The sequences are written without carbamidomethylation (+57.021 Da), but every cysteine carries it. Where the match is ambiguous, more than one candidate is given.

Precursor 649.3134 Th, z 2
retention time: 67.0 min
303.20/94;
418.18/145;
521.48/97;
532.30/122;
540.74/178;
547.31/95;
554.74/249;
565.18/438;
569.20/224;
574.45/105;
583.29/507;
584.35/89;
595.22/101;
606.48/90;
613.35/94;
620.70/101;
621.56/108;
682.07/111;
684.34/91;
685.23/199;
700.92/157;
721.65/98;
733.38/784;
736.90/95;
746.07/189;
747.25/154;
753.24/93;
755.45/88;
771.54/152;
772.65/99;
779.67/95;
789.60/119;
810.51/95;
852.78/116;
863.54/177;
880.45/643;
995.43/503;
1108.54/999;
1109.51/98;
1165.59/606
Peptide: GYLHYVFDLGN 0.50 or GYIHYVFDLGN 0.50
Leucine and isoleucine cannot be told apart here.
Observed mass: 1296.612 Da
Annotation (first sequence): b9+ at 1108.54 | b6+ at 733.38 | b7+ at 880.45 | b10+ at 1165.59 | b10++ at 583.29 | b8+ at 995.43 | y5+ at 565.18 | b9++ at 554.74 | y4+ at 418.18 | y10++ at 620.70 | b9+ 13C at 1109.51 | y3+ at 303.20

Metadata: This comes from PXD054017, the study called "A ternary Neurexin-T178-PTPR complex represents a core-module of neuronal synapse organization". The study covers Mus musculus and Rattus norvegicus. Sample details: material: brain membrane fraction; treatment: affinity purification with anti-NRX1-3; method: Orbitrap Elite, CID top10. Proteins were subjected to digestion with trypsin. Peptides were fragmented with CID. Expect fragment mass errors of up to 0.5 m/z.